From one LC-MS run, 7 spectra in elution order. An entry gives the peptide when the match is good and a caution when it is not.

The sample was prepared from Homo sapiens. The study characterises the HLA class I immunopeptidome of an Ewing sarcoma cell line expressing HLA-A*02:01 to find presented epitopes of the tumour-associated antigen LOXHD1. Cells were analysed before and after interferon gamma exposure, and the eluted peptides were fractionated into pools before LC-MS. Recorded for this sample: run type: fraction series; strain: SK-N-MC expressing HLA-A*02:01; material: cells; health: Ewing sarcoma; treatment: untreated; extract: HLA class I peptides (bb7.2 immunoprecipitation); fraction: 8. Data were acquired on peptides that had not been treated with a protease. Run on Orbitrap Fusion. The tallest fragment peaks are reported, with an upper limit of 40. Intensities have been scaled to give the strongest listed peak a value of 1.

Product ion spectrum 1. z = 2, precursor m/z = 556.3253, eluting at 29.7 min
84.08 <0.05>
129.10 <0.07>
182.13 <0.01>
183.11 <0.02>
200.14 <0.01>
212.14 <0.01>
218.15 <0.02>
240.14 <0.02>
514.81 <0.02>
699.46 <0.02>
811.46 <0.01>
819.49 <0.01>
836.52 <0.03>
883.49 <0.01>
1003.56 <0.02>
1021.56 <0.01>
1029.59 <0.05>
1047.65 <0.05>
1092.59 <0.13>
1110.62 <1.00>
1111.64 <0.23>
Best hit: KM[+15.9949]HLQRALV
Estimated probability: 90%
Other contenders: none
PTMs: oxidation on M2; Bonds covered: 2 of 8; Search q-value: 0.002
Peak annotations:
immonium K-NH3	84.08
b2-CH4SO	212.14
y6	699.46
y7-NH3	819.49
y7	836.52
parent	1111.64

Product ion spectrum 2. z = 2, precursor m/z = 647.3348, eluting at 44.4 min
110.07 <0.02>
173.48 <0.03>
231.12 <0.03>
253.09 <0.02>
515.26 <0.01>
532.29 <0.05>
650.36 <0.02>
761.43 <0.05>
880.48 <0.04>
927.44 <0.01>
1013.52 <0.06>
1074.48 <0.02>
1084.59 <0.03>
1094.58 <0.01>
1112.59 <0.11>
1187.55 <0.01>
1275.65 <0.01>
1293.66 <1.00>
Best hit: RLFDTKHDVY
Estimated probability: 90%
Other contenders: none
PTMs: none; Bonds covered: 4 of 9; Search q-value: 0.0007
Peak annotations:
immonium H	110.07
b4-NH3	515.26
b4	532.29
b6	761.43
b7-H2O	880.48
b8	1013.52
a9	1084.59
b9-H2O	1094.58
b9	1112.59
parent	1293.66

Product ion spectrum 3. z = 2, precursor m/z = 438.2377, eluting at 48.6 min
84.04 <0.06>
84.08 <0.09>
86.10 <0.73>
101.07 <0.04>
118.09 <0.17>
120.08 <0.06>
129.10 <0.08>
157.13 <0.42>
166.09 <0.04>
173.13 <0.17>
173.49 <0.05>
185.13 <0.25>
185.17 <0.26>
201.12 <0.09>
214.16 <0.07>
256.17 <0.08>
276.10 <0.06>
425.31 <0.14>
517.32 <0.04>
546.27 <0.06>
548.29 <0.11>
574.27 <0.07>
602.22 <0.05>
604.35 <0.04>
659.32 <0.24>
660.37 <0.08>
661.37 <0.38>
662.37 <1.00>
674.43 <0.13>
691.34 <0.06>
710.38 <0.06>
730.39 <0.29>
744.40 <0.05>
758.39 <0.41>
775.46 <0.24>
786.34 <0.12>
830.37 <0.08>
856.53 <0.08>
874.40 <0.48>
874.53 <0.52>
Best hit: ALAAGM[+15.9949]QVV
Estimated probability: 99%
Other contenders: none
PTMs: oxidation on M6; Bonds covered: 4 of 8; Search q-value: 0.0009
Peak annotations:
immonium Q-NH3	84.04
immonium L/I	86.10
immonium Q	101.07
y1	118.09
a2	157.13
b2	185.13
b3	256.17
internal AGM[+15.9949]	276.10
b7	659.32
y7	691.34
a8	730.39
b8	758.39

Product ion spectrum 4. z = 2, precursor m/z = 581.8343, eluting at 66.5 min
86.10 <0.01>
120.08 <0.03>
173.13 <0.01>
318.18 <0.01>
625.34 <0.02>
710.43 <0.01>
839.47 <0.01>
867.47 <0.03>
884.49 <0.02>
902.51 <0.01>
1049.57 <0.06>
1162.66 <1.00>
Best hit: SLRERIEFL
Estimated probability: 60%
Other contenders: anything else - 40%
Peak annotations:
immonium L/I	86.10
immonium F	120.08
a2	173.13
b5-NH3	625.34
b7-NH3	867.47
b7	884.49
parent	1162.66

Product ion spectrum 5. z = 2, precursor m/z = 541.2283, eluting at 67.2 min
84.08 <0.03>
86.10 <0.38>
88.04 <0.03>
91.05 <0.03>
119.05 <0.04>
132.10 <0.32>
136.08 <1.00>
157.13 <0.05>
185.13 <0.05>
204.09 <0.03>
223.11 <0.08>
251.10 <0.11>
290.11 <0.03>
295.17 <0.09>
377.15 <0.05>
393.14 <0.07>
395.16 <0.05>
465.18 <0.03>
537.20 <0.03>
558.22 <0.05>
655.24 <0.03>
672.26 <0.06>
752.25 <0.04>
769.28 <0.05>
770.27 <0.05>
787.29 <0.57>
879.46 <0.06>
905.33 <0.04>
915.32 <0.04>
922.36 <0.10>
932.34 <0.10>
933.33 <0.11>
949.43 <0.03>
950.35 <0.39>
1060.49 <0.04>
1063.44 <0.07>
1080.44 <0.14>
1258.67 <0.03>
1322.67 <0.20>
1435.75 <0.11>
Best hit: YSGSYNDYL
Estimated probability: 99%
Other contenders: none
PTMs: none; Bonds covered: 6 of 8; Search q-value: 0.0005
Peak annotations:
immonium L/I	86.10
immonium D	88.04
y1	132.10
immonium Y	136.08
a2	223.11
b2	251.10
b3-H2O	290.11
y2	295.17
b4-H2O	377.15
internal YND	393.14
b4	395.16
b5	558.22
b6-NH3	655.24
b6	672.26
b7-H2O	769.28
b7-NH3	770.27
b7	787.29
a8	922.36
b8-H2O	932.34
b8-NH3	933.33
b8	950.35

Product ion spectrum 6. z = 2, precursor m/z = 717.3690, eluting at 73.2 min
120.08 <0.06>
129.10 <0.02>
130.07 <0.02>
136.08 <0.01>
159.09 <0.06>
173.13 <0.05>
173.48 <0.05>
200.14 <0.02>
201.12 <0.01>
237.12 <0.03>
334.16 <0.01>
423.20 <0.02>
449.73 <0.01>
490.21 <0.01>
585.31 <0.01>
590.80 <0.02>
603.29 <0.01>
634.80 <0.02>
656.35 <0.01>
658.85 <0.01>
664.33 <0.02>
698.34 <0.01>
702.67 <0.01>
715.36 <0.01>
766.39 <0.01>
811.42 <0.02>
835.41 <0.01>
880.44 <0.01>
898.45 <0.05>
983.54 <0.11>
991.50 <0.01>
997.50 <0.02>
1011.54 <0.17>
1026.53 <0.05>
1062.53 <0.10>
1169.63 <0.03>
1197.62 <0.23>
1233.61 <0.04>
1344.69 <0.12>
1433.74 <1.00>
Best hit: SLGGQGRQNLWFA
Estimated probability: 99%
Other contenders: none
PTMs: none; Bonds covered: 7 of 12; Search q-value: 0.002
Peak annotations:
immonium F	120.08
immonium W	159.09
a2	173.13
b2	201.12
y2	237.12
y3	423.20
b9^2	449.73
b11-NH3^2	590.80
b7	656.35
b12-NH3^2	664.33
b8-H2O	766.39
b9-H2O	880.44
b9	898.45
a10	983.54
y8	991.50
b10	1011.54
b11	1197.62
y11	1233.61
b12	1344.69
parent	1433.74

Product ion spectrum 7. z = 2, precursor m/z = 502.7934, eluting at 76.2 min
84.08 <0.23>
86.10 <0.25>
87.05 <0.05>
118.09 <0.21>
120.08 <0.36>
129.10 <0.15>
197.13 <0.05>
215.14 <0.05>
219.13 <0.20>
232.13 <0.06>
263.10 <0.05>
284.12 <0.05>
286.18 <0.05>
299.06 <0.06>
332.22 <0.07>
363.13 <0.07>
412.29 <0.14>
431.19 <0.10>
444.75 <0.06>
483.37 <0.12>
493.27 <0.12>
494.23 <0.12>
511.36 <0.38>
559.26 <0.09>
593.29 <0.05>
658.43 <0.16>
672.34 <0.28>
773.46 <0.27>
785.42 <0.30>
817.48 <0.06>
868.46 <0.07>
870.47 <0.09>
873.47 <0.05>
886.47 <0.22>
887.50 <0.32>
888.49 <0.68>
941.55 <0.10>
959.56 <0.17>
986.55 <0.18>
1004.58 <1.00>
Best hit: KLGLVFDNV
Estimated probability: 99%
Other contenders: none
PTMs: none; Bonds covered: 5 of 8; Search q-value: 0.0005
Peak annotations:
immonium K-NH3	84.08
immonium L/I	86.10
immonium N	87.05
y1	118.09
immonium F	120.08
y2	232.13
b4	412.29
a5	483.37
y4	494.23
b5	511.36
y5	593.29
b6	658.43
b7	773.46
b8-NH3	870.47
b8	887.50
parent	1004.58